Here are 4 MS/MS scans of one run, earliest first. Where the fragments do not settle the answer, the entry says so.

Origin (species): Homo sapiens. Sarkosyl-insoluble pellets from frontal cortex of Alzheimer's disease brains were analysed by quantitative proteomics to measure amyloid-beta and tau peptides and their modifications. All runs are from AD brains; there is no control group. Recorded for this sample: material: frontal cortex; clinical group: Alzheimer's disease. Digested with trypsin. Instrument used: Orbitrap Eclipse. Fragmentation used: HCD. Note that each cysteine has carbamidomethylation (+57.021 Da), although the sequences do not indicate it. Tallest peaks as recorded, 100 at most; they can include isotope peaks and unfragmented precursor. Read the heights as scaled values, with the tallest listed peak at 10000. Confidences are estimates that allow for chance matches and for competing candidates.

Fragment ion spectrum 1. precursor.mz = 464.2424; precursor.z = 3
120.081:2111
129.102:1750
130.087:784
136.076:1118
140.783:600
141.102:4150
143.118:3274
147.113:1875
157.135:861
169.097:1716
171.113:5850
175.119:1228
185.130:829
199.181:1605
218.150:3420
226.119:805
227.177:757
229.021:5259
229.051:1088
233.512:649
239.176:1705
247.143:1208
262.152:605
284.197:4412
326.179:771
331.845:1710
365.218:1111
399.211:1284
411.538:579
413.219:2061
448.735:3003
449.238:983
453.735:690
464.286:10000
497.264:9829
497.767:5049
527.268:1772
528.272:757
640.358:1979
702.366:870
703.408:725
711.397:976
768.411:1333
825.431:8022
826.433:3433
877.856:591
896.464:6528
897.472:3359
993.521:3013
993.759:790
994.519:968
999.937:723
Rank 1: unassigned
Part of the spectrum fits: VALLPAGGALQHSR/3 at m/z 463.94, with b2 171.113, y1 175.119, y2 262.152, b3 284.197, y3 399.211, y4 527.268, y7 768.411, y8 825.431, y9 896.464, y10 993.521

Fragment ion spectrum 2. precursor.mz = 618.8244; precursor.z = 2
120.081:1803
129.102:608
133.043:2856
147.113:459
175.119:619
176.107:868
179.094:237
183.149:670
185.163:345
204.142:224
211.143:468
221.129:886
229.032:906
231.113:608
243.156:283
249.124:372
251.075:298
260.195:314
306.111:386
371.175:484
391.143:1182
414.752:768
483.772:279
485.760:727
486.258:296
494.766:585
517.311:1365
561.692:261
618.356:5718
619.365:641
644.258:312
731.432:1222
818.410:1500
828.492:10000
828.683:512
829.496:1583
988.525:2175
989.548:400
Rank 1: unknown

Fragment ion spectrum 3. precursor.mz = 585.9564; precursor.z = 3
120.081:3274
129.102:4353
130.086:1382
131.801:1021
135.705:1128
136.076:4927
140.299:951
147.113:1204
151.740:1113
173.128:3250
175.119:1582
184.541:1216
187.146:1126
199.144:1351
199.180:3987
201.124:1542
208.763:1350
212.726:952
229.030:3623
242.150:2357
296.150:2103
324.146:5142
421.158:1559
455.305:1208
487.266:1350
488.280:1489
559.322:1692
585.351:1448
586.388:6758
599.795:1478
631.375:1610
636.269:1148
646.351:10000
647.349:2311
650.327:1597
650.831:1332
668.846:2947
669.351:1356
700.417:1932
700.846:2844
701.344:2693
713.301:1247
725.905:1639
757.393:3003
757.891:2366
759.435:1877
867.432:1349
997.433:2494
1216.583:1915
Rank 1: not identified

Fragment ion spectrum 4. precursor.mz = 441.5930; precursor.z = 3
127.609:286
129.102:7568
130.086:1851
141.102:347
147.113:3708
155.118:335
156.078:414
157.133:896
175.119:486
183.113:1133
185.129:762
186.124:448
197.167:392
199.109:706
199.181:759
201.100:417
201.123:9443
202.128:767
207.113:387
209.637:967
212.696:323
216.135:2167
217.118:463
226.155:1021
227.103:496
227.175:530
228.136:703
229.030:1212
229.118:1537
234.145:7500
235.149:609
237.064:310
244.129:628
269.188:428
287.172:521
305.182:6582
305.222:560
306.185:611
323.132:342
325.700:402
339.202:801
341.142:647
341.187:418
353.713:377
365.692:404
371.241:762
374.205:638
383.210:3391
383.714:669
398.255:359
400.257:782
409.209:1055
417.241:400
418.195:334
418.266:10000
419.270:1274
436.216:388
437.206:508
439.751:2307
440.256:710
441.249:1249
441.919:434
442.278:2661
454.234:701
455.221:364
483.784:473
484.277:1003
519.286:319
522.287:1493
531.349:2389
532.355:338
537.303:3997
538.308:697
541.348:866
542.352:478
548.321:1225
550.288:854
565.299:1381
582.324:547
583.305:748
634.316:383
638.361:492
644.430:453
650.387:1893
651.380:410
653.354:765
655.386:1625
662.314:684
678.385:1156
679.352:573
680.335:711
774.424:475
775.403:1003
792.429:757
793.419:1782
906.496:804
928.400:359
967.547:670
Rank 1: unassigned